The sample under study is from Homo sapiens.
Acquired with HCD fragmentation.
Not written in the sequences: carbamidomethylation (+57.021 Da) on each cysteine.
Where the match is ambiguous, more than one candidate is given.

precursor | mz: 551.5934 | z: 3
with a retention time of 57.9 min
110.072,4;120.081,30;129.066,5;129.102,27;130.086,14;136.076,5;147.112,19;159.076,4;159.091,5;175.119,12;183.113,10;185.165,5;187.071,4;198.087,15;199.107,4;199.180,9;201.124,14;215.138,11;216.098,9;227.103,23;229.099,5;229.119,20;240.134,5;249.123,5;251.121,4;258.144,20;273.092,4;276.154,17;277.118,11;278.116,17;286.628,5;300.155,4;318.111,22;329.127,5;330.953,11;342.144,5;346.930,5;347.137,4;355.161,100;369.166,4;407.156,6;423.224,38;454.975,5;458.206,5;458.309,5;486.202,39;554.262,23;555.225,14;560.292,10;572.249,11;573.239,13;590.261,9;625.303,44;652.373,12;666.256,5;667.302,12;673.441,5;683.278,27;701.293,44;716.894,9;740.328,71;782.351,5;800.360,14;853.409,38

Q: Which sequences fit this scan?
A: PEQMSQVLDAMFEK (secure)

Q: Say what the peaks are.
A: 120.081 (imm(F)); 129.102 (y1-H2O); 130.086 (y1-NH3); 147.112 (y1); 159.076 (internal-DA-CO); 187.071 (internal-DA); 198.087 (internal-SQ-H2O); 199.107 (a2); 201.124 (internal-LD-CO); 216.098 (internal-SQ); 227.103 (b2); 229.119 (internal-LD); 249.123 (internal-FE-CO); 258.144 (y2-H2O); 276.154 (y2); 277.118 (internal-FE); 300.155 (internal-LDA); 318.111 (internal-DAM); 329.127 (internal-QMS-H2O); 347.137 (internal-QMS); 355.161 (b3); 423.224 (y3); 458.206 (a4); 486.202 (b4); 554.262 (y4); 555.225 (b5-H2O); 573.239 (b5); 625.303 (y5); 683.278 (b6-H2O); 701.293 (b6); 740.328 (y6); 782.351 (b7-H2O); 800.360 (b7); 853.409 (y7)

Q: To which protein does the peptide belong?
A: cAMP-dependent protein kinase type II-beta regulatory subunit (PRKAR2B, P31323), residues 160 to 173.

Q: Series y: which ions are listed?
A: y1, y2, y3, y4, y5, y6 and y7.

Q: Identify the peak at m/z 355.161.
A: The peak at m/z 355.161 is assigned to b3, which represents the first 3 residues (PEQ), charge 1+.

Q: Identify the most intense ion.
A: m/z 355.161 is b3: the first 3 residues (PEQ), charge 1+.